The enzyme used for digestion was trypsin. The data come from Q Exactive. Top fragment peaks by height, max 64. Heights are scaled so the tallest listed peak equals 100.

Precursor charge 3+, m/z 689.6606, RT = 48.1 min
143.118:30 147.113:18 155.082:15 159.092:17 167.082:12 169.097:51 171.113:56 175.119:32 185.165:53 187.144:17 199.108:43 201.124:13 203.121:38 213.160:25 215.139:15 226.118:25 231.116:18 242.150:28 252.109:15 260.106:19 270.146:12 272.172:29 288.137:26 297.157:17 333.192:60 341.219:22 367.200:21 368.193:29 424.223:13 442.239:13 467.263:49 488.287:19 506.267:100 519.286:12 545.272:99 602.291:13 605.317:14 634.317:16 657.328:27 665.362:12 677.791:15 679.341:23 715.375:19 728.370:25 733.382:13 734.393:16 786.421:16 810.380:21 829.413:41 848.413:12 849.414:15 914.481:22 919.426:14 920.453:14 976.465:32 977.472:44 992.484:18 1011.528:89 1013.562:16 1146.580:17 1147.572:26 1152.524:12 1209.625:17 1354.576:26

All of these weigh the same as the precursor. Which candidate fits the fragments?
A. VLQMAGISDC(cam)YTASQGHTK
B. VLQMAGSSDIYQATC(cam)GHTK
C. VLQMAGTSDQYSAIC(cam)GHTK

It is A, VLQMAGISDC(cam)YTASQGHTK.

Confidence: very high
Peak labels: y_1 +K at 147.113, y_4 +GHT at 442.239, y_6 +SQ at 657.328, y_7 +A at 728.370, y_8 +T at 829.413, y_9 +Y at 992.484, y_10 +C(cam) at 1152.524, y_12 +SD at 1354.576, y_12 2+ at 677.791, b_2 +VL at 213.160, b_3 +Q at 341.219, y_3-NH3 at 368.193, a_2 at 185.165